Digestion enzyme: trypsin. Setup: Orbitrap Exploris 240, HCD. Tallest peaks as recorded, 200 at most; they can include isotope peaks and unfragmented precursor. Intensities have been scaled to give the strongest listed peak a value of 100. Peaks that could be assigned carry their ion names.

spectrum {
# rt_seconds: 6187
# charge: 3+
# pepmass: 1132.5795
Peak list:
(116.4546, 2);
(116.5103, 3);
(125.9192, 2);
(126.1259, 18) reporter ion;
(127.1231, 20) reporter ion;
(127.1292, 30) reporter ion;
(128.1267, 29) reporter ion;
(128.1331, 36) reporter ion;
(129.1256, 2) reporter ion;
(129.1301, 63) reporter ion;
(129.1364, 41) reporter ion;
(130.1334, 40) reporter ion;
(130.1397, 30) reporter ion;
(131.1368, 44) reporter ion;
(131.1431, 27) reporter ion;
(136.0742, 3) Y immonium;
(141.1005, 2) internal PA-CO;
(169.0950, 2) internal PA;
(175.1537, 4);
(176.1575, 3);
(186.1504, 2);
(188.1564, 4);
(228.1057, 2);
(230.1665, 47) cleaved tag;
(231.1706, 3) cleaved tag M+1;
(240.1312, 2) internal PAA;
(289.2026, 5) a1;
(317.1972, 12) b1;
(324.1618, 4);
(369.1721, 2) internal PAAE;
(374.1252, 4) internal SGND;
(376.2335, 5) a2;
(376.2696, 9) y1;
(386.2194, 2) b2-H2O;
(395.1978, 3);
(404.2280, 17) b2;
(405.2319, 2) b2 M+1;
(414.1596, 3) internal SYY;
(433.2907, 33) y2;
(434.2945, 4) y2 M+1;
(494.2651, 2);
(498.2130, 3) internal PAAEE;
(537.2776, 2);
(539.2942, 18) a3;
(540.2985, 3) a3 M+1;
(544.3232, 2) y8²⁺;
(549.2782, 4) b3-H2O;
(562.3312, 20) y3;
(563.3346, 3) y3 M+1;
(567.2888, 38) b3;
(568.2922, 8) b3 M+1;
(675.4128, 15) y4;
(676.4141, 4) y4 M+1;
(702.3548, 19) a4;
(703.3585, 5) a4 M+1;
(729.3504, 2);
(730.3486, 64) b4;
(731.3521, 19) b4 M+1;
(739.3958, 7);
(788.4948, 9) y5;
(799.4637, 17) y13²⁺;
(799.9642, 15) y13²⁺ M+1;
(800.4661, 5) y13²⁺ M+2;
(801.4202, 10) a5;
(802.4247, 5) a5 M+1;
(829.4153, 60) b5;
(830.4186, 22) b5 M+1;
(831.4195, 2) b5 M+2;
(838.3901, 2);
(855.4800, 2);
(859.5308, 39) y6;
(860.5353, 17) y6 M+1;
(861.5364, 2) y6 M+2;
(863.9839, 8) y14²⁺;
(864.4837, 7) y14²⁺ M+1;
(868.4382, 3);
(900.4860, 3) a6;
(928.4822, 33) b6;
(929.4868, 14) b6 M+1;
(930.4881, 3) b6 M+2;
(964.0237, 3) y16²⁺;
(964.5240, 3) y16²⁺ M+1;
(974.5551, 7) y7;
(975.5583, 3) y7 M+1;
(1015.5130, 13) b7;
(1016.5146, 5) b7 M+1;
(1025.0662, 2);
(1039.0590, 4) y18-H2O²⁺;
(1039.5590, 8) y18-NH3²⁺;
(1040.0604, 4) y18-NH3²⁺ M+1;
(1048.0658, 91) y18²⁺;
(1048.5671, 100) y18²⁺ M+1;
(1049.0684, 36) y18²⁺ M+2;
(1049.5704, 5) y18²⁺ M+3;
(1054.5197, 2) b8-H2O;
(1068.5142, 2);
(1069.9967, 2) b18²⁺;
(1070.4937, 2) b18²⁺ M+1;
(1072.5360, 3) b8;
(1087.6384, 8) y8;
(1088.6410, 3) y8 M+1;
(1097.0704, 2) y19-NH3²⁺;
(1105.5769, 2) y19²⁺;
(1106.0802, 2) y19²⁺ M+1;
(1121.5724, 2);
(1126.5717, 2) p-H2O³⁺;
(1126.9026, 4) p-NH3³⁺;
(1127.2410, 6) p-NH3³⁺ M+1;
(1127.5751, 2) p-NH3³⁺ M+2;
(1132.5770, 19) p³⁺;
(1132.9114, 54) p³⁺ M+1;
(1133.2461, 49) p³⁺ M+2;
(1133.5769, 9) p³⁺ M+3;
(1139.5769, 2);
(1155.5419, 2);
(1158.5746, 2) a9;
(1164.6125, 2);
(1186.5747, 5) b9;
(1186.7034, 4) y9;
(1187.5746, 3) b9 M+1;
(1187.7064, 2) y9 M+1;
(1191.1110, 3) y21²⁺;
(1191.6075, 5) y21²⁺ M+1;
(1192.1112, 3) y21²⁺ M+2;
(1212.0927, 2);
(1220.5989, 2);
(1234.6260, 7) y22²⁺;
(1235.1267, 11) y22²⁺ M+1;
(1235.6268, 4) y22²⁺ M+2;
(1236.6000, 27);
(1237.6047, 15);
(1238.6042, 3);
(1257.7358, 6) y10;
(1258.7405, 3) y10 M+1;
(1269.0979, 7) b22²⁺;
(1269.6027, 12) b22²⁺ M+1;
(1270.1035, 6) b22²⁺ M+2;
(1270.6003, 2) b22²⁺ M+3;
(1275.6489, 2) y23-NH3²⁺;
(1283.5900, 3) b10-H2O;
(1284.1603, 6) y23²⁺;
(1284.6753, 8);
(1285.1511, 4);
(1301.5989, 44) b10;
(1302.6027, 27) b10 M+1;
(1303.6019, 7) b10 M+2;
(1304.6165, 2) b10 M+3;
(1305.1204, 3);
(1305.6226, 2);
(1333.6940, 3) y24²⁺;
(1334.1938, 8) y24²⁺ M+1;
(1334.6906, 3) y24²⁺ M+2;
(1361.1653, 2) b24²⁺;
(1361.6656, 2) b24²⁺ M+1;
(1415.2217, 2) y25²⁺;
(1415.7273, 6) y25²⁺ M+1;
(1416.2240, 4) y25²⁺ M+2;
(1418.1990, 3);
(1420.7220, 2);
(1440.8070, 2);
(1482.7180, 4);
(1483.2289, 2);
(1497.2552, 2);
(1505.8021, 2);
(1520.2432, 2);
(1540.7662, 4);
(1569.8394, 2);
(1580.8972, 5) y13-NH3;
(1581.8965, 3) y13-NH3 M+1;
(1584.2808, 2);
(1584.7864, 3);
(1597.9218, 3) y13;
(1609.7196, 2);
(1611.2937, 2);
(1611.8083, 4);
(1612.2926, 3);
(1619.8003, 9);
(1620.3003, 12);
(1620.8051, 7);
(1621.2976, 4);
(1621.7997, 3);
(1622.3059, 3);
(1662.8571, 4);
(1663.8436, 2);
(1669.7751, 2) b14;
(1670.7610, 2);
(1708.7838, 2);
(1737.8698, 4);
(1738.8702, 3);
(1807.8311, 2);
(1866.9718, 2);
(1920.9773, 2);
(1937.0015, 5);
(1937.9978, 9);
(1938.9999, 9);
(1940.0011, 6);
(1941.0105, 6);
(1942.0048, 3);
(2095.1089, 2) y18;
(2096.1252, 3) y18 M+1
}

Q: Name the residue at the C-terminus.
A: Lysine (K)

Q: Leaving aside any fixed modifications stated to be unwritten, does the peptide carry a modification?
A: The answer is yes: a TMT 6/10/11-plex tag on the N-terminus and a TMT 6/10/11-plex tag on K28.

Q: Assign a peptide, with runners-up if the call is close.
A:
1) [TMT6plex]-SSYYVVSGNDPAAEEPSRAVLDALLEGK[TMT6plex] | 99%